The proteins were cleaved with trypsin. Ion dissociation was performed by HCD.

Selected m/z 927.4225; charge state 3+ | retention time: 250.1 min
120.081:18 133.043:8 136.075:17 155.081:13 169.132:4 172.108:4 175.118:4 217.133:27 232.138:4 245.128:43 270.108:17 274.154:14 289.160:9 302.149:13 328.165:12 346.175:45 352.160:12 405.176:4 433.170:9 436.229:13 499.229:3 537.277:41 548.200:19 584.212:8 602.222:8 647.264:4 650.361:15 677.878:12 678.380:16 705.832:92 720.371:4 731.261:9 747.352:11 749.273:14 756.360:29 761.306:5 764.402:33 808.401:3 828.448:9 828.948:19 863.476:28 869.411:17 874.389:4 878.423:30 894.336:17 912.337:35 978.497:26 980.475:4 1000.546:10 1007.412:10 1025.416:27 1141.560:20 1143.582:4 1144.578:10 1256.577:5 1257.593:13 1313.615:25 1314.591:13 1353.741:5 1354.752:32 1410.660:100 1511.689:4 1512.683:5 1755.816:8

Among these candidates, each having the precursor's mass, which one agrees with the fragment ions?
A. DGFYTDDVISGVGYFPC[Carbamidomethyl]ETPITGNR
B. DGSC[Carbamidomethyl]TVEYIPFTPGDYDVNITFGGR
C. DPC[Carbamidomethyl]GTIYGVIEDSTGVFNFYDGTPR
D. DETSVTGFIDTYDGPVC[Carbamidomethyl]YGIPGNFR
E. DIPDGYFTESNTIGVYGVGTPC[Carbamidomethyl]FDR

Choice B, DGSC[Carbamidomethyl]TVEYIPFTPGDYDVNITFGGR. The b and y ions that match come to 4 for A, 21 for B, 1 for C, 2 for D and 1 for E.

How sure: near certain, 99%
Labelled peaks: 120.081: imm(F); 133.043: imm(C(cam)); 136.075: imm(Y); 155.081: int PG; 175.118: y1+; 217.133: int PF-CO; 232.138: y2+; 245.128: int PF; 270.108: int PGD; 289.160: y3+; 328.165: int PFT-H2O; 346.175: int PFT; 433.170: int PGDY; 436.229: y4+; 537.277: y5+; 548.200: int PGDYD; 602.222: b6-H2O+; 647.264: int PGDYDV; 650.361: y6+; 705.832: y13++; 731.261: b7-H2O+; 747.352: y14-H2O++; 749.273: b7+; 756.360: y14++; 764.402: y7+; 863.476: y8+; 869.411: y16-H2O++; 878.423: y16++; 894.336: b8-H2O+; 912.337: b8+; 978.497: y9+; 1007.412: b9-H2O+; 1025.416: b9+; 1141.560: y10+; 1256.577: y11+; 1313.615: y12+; 1410.660: y13+; 1511.689: y14+; 1512.683: y14+ M+1; 1755.816: y16+